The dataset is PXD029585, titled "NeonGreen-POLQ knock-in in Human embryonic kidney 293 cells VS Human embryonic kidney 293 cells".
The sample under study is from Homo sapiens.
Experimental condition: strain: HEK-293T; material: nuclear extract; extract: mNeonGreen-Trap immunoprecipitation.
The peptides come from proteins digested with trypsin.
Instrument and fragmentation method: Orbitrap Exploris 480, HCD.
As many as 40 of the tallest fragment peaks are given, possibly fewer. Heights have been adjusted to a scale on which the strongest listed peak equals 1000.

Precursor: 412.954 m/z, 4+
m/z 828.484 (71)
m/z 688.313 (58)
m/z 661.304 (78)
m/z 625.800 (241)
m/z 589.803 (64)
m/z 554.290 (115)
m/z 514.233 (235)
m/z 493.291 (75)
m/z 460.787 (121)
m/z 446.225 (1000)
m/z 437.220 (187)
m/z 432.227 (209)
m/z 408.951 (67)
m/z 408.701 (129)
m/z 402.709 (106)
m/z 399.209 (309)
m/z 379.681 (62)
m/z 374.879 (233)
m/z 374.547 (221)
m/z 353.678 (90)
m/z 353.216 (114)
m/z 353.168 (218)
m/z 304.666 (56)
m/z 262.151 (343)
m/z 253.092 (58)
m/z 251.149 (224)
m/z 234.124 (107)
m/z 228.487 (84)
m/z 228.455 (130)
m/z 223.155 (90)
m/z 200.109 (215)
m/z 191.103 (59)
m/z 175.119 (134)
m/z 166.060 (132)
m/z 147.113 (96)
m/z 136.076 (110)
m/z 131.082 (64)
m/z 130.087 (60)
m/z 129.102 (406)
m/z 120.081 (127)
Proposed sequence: NRYRDVSPFDHSR
ID confidence: 99%
Modified residues: none | Calculated mass: 1647.7866 Da | Backbone bonds with an ion: 7 of 12 | Source protein: Tyrosine-protein phosphatase non-receptor type 1 (PTPN1, P18031) | Protein positions: 44-56 | Neutral mass: 1647.787 Da
Annotated peaks:
- 446.225: b7^2
- 262.151: y2
- 399.209: y3
- 625.800: b10^2
- 514.233: y4
- 200.109: y3^2
- 437.220: b7-18^2
- 175.119: y1
- 408.701: precursor-17^4
- 120.081: immonium F
- 136.076: immonium Y
- 402.709: b6^2
- 661.304: y5
- 408.951: precursor-17^4 13C
- 379.681: y6^2
- 191.103: y3-18^2
- 688.313: b5-17
- 253.092: internal DH